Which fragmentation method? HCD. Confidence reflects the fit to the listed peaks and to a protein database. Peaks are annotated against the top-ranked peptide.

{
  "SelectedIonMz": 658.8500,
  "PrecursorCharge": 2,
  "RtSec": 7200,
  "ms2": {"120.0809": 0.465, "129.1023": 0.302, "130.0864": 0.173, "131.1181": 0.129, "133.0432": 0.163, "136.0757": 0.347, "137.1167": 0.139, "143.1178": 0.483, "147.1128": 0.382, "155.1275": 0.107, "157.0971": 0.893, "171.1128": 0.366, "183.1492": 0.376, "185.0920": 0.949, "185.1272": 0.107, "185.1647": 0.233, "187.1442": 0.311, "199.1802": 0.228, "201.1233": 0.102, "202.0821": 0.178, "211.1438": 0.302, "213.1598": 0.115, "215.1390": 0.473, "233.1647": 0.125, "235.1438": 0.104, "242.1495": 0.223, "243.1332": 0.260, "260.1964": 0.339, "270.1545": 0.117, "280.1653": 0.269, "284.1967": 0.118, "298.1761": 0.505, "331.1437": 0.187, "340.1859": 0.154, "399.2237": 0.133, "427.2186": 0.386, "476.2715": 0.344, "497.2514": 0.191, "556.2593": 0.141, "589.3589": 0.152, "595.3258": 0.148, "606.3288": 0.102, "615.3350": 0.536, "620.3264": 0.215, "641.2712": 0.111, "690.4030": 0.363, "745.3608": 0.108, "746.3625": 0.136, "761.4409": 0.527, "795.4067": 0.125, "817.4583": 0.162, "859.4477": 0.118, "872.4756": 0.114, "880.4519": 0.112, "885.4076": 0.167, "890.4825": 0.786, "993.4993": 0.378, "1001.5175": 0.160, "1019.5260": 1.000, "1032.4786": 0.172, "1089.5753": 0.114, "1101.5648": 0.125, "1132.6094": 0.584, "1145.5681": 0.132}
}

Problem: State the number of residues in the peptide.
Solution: 12 residues.

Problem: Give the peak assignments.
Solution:
y1 147.1128
y2 260.1964
y4 476.2715
y5 589.3589
y6 690.4030
y7 761.4409
y8 890.4825
y9 1019.5260
y10 1132.6094
y11^2 615.3350
b2 185.0920
b3 298.1761
b4 427.2186
b5 556.2593
y1-H2O 129.1023
y1-NH3 130.0864
y8-H2O 872.4756
y9-H2O 1001.5175
y11-H2O^2 606.3288
b3-H2O 280.1653
a2 157.0971
a4 399.2237
int PL-CO 183.1492
int TL-CO 187.1442
int LS 201.1233
int PL 211.1438
int TL 215.1390
int LE 243.1332
int PLE 340.1859

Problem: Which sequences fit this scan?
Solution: SPLEEATLSELK
Probability correct: 0.99

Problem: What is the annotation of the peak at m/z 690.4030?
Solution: The peak at m/z 690.4030 is assigned to y6, which represents the last 6 residues (TLSELK), charge 1+.

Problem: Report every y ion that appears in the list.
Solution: y1, y2, y4, y5, y6, y7, y8, y9, y10 and y11.